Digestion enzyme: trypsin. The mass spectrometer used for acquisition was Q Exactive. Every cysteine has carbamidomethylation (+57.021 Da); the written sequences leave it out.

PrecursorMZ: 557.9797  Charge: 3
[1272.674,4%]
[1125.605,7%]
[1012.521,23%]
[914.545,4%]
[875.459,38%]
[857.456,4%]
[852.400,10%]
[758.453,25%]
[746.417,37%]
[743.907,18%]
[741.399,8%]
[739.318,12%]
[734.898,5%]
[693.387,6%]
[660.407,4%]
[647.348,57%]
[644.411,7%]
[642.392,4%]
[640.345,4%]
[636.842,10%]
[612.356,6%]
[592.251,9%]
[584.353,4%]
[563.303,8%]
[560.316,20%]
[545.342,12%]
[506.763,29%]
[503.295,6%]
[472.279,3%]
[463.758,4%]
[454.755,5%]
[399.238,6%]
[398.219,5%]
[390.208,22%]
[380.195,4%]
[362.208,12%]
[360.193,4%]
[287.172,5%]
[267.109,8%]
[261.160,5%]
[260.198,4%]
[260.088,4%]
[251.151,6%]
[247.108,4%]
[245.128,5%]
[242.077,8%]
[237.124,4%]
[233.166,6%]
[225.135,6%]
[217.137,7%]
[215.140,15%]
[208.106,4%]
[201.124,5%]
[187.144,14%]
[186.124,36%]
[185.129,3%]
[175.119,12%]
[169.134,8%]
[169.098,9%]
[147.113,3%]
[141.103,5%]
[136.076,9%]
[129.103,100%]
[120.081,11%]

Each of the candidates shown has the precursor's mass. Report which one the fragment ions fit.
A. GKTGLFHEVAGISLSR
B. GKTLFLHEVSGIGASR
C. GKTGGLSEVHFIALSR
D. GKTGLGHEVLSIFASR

Answer: B
b and y ions that find a matching peak: 6 for A, 20 for B, 5 for C and 5 for D.

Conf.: high
Peak labels: 120.081 -> F immonium; 169.098 -> b2-NH3; 175.119 -> y1; 186.124 -> b2; 187.144 -> internal TL-CO; 215.140 -> internal TL; 233.166 -> internal LF-CO; 245.128 -> y2-NH3; 251.151 -> internal LH; 261.160 -> internal LF; 267.109 -> internal HE; 287.172 -> b3; 362.208 -> internal TLF; 380.195 -> internal LHE; 390.208 -> y4; 398.219 -> internal FLH; 399.238 -> b7 2+; 454.755 -> b8-H2O 2+; 463.758 -> b8 2+; 503.295 -> y5; 506.763 -> y10 2+; 560.316 -> y6; 563.303 -> y11 2+; 636.842 -> y12 2+; 642.392 -> b6-H2O; 647.348 -> y7; 660.407 -> b6; 693.387 -> y13 2+; 734.898 -> y14-H2O 2+; 743.907 -> y14 2+; 746.417 -> y8; 857.456 -> y9-H2O; 875.459 -> y9; 1012.521 -> y10; 1125.605 -> y11; 1272.674 -> y12